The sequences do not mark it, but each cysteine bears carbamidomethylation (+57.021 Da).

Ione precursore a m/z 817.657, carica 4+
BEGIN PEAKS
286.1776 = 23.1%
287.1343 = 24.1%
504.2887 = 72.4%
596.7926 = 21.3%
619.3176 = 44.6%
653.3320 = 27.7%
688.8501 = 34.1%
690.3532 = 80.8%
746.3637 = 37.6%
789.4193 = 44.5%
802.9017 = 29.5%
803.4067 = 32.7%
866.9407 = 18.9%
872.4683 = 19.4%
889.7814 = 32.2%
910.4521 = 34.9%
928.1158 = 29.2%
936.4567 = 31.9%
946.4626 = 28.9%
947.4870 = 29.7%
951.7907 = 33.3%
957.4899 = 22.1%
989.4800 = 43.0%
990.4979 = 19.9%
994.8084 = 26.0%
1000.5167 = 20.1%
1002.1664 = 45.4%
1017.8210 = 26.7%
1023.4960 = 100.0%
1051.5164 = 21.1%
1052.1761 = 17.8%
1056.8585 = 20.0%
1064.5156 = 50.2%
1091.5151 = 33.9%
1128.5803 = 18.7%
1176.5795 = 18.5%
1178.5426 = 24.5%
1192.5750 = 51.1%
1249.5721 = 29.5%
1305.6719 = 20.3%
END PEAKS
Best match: VVSQADARGEYLSASQLDALQQM(ox)VADSNKR via the M+1 peak (90%)
Modifications: oxidation on M23; Molecular formula: C135H224N42O50S; Calculated mass: 3265.5997 Da; Matched intensity: 74%; Cleavages seen: 20 of 29; Residues the ladder does not order: A7-Y11, D18-A19, S27-R30
Assigned peaks:
m/z 504.2887: y4
m/z 619.3176: y5
m/z 690.3532: y6
m/z 789.4193: y7
m/z 936.4567: y8
m/z 1064.5156: y9
m/z 1192.5750: y10
m/z 596.7926: y10 2+
m/z 1305.6719: y11
m/z 653.3320: y11 2+
m/z 746.3637: y13 2+
m/z 802.9017: y14 2+
m/z 866.9407: y15 2+
m/z 910.4521: y16 2+
m/z 989.4800: y18 2+
m/z 889.7814: y24 3+
m/z 928.1158: y25 3+
m/z 951.7907: y26 3+
m/z 1023.4960: y28 3+
m/z 286.1776: b3
m/z 1176.5795: b11
m/z 688.8501: b13 2+
m/z 1000.5167: y9-CH4SO
m/z 1128.5803: y10-CH4SO
m/z 957.4899: y18-CH4SO 2+
m/z 287.1343: int SQA
m/z 803.4067: y14 2+ isotope

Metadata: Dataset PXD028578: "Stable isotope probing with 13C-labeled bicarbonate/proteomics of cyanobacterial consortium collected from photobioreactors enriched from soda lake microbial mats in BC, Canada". The analysed material came from Phormidium sp. OSCR. Sample details: material: cell pellet; treatment: 13C-bicarbonate (2% 13C); setting: stirred photobioreactor, 16:8 h light:dark. The protease here was trypsin. MS2 spectra: HCD, acquired on Q Exactive.